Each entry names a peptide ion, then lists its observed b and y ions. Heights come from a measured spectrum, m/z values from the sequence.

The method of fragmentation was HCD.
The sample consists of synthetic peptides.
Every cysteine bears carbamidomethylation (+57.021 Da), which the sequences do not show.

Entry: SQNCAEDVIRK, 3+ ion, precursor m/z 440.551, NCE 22
147.1128|1 <y1+>
208.6526|1 <y3++>
216.0979|26 <b2+>
258.1868|6 <y4++>
303.2139|1 <y2+>
315.7003|4 <y5++>
330.1408|1 <b3+>
380.2216|1 <y6++>
415.7402|4 <y7++>
416.2980|5 <y3+>
490.1714|2 <b4+>
495.7555|11 <y8++>
515.3664|3 <y4+>
552.7770|100 <y9++>
561.2086|2 <b5+>
587.2695|1 <b10++>
616.8062|3 <y10++>
630.3933|4 <y5+>
690.2512|1 <b6+>
759.4359|2 <y6+>
805.2781|2 <b7+>
830.4730|2 <y7+>

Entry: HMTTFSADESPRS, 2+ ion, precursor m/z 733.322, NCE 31
269.1067|100 <b2+>
359.2037|6 <y3+>
370.1544|12 <b3+>
446.2358|11 <y4+>
471.2020|4 <b4+>
575.2784|25 <y5+>
618.2704|4 <b5+>
680.8011|3 <b12++>
690.3053|10 <y6+>
705.3025|1 <b6+>
761.3424|9 <y7+>
848.3745|20 <y8+>
891.3665|4 <b8+>
995.4429|14 <y9+>
1020.4091|2 <b9+>
1096.4906|16 <y10+>
1107.4412|1 <b10+>
1197.5382|73 <y11+>
1328.5787|19 <y12+>

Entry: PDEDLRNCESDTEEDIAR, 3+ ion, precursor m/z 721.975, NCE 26
175.1190|5 <y1+>
213.0870|33 <b2+>
246.1561|5 <y2+>
342.1296|12 <b3+>
359.2401|18 <y3+>
417.2036|4 <y7++>
457.1565|30 <b4+>
474.2671|15 <y4+>
500.7113|11 <b8++>
565.2325|50 <b9++>
570.2406|3 <b5+>
603.3097|33 <y5+>
608.7486|18 <b10++>
666.2621|72 <b11++>
716.7859|16 <b12++>
732.3522|30 <y6+>
781.3072|16 <b13++>
797.8417|23 <y13++>
833.4000|41 <y7+>
840.3846|4 <b7+>
845.8285|6 <b14++>
854.3838|60 <y14++>
903.3420|18 <b15++>
911.8972|32 <y15++>
948.4269|19 <y8+>
976.4185|65 <y16++>
1033.9320|100 <y17++>
1035.4589|34 <y9+>
1129.4579|6 <b9+>
1164.5015|4 <y10+>

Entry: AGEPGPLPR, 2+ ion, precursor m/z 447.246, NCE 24
129.0659|8 <b2+>
175.1190|1 <y1+>
241.6579|3 <y4++>
258.1085|10 <b3+>
270.1686|2 <y5++>
272.1717|8 <y2+>
318.6950|100 <y6++>
355.1612|1 <b4+>
383.2163|1 <y7++>
385.2558|1 <y3+>
412.1827|1 <b5+>
482.3085|8 <y4+>
539.3300|11 <y5+>
622.3195|1 <b7+>
636.3828|49 <y6+>
765.4254|1 <y7+>
822.4468|2 <y8+>

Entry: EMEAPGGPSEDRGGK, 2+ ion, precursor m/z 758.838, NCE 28
147.1128|3 <y1+>
261.0904|10 <b2+>
390.1329|30 <b3+>
417.2568|10 <y4+>
461.1701|13 <b4+>
528.7571|97 <y11++>
532.2838|3 <y5+>
564.2756|38 <y12++>
628.7969|15 <y13++>
694.3171|8 <y14++>
845.4112|16 <y8+>
902.4326|13 <y9+>
959.4541|12 <y10+>
1056.5068|100 <y11+>
1127.5439|9 <y12+>
1256.5865|3 <y13+>